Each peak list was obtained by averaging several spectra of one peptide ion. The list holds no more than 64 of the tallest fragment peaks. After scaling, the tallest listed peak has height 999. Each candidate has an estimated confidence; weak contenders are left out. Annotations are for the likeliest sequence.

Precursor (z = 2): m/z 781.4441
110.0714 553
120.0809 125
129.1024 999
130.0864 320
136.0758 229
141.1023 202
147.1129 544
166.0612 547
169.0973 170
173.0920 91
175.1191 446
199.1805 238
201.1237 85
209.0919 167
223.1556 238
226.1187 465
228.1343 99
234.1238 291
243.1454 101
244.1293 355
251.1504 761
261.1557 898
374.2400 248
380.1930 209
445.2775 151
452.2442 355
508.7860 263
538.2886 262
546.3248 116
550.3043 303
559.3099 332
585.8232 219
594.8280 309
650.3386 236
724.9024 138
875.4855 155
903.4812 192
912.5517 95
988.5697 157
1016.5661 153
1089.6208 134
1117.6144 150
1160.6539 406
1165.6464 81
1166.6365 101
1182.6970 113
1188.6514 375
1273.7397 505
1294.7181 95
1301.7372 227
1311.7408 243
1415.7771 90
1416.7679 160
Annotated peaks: 147.11 y1+, 261.16 y2+, 374.24 y3+, 445.28 y4+, 546.32 y5+, 912.55 y9+, 1182.70 y11+, 1311.74 y12+, 724.90 y13++, 251.15 b2+, 380.19 b3+, 650.34 b5+, 903.48 b8+, 452.24 b8++, 1016.57 b9+, 508.79 b9++, 1117.61 b10+, 559.31 b10++, 1188.65 b11+, 594.83 b11++, 1301.74 b12+, 1415.78 b13+, 129.10 y1-H2O+, 130.09 y1-NH3+, 243.15 y2-H2O+, 244.13 y2-NH3+, 1294.72 y12-NH3+, 550.30 b10-H2O++, 585.82 b11-H2O++, 223.16 a2+, 875.49 a8+, 988.57 a9+, 1089.62 a10+, 1160.65 a11+, 1273.74 a12+, 173.09 TA internal, 228.13 LN internal, 110.07 imm(H)
Matches:
#1 IHENRPGVLTALNK	0.99
Modifications: none | Monoisotopic mass: 1560.8736 Da | Explained intensity: 75% | From protein: D-3-phosphoglycerate dehydrogenase (serA, P0A9T0) | Taxon: Escherichia coli | Order not fixed by the main ion series: N4-R5, P6-V8

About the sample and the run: Organism(s): Escherichia coli. Fragmentation method: HCD.